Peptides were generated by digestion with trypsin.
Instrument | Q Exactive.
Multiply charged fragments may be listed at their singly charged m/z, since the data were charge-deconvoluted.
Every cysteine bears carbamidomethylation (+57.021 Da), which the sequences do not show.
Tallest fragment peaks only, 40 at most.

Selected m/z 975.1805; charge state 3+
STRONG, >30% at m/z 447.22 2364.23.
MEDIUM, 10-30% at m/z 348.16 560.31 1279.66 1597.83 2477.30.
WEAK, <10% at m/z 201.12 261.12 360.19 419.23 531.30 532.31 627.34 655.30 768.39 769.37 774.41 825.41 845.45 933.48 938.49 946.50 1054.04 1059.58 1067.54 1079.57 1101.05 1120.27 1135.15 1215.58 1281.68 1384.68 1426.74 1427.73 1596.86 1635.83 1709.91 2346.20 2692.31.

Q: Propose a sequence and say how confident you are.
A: SPYVIPLGGSNEIGLFGYITAFHELTK (high)

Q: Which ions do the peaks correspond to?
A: 627.34: y5; 774.41: y6; 845.45: y7; 946.50: y8; 1059.58: y9; 1279.66: y11; 1426.74: y12; 1596.86: y14; 1709.91: y15; 2364.23: y22; 2477.30: y23; 348.16: b3; 447.22: b4; 560.31: b5; 1384.68: b14; 2346.20: y22-H2O; 1067.54: b11-H2O; 419.23: a4; 532.31: a5; 261.12: PY internal; 360.19: PYV internal; 1427.73: y12 isotope